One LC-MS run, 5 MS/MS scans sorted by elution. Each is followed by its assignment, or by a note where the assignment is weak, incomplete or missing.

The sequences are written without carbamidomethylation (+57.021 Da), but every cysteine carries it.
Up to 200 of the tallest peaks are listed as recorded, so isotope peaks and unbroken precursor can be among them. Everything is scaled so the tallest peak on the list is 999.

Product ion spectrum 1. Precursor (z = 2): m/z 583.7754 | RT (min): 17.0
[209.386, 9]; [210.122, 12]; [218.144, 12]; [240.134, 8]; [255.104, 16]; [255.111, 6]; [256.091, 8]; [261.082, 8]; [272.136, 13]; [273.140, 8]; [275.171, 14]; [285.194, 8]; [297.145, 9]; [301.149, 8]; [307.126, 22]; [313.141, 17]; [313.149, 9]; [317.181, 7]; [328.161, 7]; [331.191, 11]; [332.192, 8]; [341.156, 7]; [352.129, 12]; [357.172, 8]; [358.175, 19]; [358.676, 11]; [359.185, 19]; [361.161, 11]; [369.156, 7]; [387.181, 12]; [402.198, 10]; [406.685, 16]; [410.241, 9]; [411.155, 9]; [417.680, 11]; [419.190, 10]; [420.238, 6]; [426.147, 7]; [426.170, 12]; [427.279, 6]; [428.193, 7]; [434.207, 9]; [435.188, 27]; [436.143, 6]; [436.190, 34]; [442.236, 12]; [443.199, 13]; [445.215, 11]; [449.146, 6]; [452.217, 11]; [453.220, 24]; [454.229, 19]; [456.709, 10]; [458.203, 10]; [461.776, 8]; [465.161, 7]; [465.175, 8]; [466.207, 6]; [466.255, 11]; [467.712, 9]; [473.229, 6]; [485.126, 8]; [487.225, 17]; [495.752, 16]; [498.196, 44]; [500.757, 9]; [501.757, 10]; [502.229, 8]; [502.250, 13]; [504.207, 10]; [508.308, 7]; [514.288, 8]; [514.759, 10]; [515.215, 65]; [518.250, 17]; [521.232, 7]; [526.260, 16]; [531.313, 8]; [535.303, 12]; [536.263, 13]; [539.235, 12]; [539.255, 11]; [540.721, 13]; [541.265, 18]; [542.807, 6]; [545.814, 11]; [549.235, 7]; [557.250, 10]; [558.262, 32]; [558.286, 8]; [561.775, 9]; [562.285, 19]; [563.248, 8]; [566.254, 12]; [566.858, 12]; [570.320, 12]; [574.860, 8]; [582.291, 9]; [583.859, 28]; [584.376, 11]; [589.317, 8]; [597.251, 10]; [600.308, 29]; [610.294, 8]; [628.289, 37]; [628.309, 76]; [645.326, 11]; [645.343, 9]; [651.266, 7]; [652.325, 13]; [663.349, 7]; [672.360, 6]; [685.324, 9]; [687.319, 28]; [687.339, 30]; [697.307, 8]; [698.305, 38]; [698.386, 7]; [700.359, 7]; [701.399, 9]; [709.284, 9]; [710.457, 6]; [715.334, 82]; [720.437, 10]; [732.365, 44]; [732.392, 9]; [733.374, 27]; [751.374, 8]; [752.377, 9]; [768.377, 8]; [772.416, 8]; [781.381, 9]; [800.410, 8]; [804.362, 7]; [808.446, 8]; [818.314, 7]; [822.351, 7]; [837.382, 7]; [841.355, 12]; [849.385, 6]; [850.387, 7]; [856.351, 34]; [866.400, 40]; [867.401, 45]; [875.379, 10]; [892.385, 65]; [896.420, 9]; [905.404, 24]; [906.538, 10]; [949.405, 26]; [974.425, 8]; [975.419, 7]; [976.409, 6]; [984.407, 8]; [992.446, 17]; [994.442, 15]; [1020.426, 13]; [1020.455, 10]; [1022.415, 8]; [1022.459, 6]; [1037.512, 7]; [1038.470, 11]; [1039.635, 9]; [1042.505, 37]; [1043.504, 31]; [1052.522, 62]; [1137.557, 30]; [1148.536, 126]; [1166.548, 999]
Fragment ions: no ion series assigned
Call: none found
Measured neutral mass: 1165.536 Da

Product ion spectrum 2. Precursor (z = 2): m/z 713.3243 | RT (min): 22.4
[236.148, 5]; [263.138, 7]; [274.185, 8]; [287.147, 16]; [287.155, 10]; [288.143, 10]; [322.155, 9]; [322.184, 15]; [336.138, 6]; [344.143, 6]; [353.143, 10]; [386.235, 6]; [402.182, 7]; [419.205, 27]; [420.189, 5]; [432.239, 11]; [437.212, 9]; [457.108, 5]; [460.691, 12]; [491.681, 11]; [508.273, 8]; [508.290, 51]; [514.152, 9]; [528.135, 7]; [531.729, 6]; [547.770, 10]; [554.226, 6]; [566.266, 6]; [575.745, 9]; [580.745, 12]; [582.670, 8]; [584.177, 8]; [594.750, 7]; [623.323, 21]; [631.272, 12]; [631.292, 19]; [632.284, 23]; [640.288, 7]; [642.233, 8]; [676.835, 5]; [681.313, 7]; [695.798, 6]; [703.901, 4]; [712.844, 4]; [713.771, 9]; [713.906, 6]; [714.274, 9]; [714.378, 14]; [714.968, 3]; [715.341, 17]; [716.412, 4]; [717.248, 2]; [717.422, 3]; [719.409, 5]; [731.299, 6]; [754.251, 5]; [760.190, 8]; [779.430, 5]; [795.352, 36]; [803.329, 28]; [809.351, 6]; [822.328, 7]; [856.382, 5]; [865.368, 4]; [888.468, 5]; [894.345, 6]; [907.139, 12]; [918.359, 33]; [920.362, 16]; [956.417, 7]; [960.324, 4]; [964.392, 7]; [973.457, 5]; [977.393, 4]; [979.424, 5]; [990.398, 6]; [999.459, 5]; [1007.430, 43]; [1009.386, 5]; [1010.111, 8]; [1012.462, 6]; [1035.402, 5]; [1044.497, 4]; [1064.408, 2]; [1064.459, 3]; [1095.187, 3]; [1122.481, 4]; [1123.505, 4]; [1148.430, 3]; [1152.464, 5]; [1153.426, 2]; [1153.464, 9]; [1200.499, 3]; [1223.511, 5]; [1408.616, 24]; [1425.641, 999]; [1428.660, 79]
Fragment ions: 274.185 y2; 508.290 y4; 623.323 y5; 795.352 y7; 1007.430 y9; 1122.481 y10; 419.205 b3; 631.292 b5; 803.329 b7; 918.359 b8; 1152.464 b10; 990.398 y9-NH3; 631.272 y11-NH3++; 287.147 b2-NH3; 402.182 b3-NH3; 336.138 b6-NH3++; 1064.408 b9-NH3; 1425.641 parent
Call: FRDPDGDDYAVR
Assignment confidence: 90%
Theoretical neutral mass: 1424.6321 Da
Bonds covered: 6 of 11
Measured neutral mass: 1424.634 Da

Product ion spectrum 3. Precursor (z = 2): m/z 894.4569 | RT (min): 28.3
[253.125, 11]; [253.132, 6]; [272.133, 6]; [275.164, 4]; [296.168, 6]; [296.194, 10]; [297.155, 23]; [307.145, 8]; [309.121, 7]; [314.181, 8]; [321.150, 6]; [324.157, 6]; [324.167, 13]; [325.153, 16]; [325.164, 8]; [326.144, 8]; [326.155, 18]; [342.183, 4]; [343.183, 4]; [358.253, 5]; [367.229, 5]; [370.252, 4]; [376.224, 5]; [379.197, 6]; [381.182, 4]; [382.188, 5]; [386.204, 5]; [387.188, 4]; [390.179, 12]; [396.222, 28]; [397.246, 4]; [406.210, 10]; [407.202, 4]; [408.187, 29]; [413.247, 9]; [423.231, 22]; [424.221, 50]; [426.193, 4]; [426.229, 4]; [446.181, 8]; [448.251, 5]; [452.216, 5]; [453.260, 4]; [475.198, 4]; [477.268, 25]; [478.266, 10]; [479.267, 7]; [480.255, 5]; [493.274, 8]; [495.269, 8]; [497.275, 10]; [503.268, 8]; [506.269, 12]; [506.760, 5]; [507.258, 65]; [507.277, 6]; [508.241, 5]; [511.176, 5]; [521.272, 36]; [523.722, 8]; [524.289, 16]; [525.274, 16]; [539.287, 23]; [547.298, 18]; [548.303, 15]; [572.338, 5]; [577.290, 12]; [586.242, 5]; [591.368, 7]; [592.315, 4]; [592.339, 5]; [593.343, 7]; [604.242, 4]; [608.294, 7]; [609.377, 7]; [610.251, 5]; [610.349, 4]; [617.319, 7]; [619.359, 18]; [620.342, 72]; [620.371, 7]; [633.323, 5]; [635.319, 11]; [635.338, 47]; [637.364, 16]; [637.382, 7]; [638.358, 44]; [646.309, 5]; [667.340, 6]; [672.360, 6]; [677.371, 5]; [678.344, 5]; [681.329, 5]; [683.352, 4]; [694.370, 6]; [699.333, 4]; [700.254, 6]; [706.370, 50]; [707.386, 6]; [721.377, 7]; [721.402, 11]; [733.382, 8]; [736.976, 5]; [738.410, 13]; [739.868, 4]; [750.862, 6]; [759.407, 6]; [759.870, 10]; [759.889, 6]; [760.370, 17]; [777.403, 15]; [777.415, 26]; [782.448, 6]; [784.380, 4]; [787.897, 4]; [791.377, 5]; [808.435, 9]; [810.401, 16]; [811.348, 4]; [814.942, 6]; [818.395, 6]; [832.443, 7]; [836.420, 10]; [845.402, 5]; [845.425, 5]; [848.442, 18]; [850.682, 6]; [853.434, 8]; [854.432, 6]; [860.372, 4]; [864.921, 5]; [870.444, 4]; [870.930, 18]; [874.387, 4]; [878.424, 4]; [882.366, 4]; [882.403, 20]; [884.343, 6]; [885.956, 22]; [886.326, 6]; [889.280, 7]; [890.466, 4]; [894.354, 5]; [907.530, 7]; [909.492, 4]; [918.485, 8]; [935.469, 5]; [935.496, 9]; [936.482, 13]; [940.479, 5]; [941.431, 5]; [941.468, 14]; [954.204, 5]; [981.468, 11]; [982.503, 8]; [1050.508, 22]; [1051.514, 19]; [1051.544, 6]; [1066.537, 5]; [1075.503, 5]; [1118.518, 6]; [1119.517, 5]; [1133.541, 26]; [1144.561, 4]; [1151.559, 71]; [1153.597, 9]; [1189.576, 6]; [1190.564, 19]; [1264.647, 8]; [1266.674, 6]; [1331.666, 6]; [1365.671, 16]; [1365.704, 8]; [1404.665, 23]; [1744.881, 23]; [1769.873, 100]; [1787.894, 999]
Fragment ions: no ion series assigned
Call: none found
Measured neutral mass: 1786.899 Da

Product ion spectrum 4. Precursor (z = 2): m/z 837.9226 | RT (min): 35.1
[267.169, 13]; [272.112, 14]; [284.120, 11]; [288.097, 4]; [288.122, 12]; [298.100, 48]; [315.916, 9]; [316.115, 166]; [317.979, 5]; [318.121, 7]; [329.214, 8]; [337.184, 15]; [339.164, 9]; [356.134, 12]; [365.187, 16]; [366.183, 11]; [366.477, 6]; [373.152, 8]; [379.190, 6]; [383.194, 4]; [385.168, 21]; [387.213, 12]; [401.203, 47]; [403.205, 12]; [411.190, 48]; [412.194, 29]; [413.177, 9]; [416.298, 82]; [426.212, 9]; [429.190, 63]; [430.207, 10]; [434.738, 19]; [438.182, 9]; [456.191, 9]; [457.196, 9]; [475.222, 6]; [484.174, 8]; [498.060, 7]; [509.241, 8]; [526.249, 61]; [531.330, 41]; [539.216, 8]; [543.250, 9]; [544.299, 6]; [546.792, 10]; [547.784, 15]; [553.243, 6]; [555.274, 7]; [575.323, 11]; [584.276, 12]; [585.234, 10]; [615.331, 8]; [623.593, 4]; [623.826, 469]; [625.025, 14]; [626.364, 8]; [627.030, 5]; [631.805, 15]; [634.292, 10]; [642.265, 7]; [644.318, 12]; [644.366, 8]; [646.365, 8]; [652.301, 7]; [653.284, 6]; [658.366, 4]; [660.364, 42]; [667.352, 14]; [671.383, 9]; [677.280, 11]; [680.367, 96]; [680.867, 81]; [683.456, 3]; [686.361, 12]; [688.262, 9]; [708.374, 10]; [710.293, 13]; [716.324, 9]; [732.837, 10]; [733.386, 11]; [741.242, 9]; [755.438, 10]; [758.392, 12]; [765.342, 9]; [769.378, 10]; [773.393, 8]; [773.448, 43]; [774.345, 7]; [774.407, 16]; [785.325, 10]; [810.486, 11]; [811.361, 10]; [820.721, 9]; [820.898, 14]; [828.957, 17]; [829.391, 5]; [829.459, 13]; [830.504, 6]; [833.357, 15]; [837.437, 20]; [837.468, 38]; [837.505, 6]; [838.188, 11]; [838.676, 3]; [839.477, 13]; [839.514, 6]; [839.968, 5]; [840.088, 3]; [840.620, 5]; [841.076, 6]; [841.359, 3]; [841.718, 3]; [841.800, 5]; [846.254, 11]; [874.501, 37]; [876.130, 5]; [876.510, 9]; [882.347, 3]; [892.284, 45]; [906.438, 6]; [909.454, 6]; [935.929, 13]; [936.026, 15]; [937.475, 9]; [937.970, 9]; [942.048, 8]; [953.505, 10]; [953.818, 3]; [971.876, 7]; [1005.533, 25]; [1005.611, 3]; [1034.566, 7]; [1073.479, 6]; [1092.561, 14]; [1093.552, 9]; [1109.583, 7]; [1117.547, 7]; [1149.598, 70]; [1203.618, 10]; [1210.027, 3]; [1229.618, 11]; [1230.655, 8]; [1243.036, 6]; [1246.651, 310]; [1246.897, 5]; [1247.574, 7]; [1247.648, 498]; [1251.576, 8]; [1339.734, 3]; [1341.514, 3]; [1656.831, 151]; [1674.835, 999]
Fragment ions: 416.298 y3; 531.330 y4; 660.364 y5; 773.448 y6; 874.501 y7; 1005.533 y8; 1092.561 y9; 546.792 y9++; 1149.598 y10; 1246.651 y11; 623.826 y11++; 680.367 y12++; 773.393 y14++; 316.115 b3; 429.190 b4; 526.249 b5; 755.438 y6-H2O; 1229.618 y11-NH3; 298.100 b3-H2O; 411.190 b4-H2O; 652.301 b7-H2O; 288.122 a3; 401.203 a4; 1674.835 parent; 373.152 internal PGSM; 475.222 internal MTLE; 412.194 b4-H2O 13C; 680.867 y12++ 13C
Call: EGELPGSMTLEDLKR
Assignment confidence: 99%
Theoretical neutral mass: 1673.8294 Da
Bonds covered: 11 of 14
Measured neutral mass: 1673.831 Da

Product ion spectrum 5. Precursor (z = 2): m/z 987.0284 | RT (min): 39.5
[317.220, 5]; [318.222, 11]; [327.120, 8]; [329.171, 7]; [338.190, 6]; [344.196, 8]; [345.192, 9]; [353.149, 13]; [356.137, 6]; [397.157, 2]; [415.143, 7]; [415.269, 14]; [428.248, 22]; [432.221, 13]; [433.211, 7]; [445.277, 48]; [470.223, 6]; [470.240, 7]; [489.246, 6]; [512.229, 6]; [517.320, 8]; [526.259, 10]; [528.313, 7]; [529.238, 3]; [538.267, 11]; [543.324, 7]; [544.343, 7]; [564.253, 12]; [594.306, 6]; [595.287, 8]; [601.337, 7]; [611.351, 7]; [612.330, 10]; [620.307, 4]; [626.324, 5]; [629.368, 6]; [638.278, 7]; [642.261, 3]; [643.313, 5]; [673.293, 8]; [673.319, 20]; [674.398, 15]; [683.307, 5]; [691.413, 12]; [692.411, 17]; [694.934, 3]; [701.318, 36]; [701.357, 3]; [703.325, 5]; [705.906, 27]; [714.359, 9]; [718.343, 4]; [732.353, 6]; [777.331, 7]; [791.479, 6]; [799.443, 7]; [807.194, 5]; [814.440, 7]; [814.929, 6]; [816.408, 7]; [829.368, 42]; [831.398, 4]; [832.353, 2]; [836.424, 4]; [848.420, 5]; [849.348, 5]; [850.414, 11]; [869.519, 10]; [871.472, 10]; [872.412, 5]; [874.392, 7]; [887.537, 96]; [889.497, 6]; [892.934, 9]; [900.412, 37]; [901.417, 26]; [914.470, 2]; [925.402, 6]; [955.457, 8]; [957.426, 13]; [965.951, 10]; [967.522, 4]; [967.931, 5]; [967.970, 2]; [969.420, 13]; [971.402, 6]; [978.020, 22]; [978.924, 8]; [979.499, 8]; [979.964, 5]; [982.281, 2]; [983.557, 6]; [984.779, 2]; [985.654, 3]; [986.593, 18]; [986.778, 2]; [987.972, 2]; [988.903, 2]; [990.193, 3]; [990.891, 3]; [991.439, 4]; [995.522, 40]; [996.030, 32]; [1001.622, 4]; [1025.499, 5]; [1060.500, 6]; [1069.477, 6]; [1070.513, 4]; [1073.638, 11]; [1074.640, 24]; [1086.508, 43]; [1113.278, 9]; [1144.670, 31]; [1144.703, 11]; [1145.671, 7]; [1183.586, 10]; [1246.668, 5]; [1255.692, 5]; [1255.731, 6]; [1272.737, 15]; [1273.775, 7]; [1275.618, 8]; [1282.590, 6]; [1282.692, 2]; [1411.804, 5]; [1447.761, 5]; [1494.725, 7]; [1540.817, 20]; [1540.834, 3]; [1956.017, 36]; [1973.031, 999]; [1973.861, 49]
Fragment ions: 317.220 y3; 445.277 y4; 544.343 y5; 691.413 y6; 887.537 y8; 1073.638 y10; 1144.670 y11; 1272.737 y12; 1540.817 y14; 814.440 y15++; 433.211 b4; 564.253 b5; 701.318 b6; 829.368 b7; 900.412 b8; 1086.508 b10; 428.248 y4-NH3; 674.398 y6-NH3; 528.313 y10-H2O++; 1255.692 y12-NH3; 683.307 b6-H2O; 969.420 b9-H2O; 1069.477 b10-NH3; 848.420 b16-H2O++; 673.319 a6; 872.412 a8; 978.020 parent-H2O++; 1973.031 parent; 344.196 internal PVF; 356.137 internal SMH; 901.417 b8 13C; 1145.671 y11 13C
Call: MTLSMHQASVPVFVQGLK
Assignment confidence: 90%
Theoretical neutral mass: 1972.0274 Da
Bonds covered: 11 of 17
Measured neutral mass: 1972.042 Da

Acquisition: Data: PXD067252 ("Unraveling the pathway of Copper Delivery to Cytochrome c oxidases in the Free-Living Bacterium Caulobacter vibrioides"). Sample: Caulobacter vibrioides NA1000. The proteins had been digested by trypsin. Spectra were acquired on timsTOF Pro.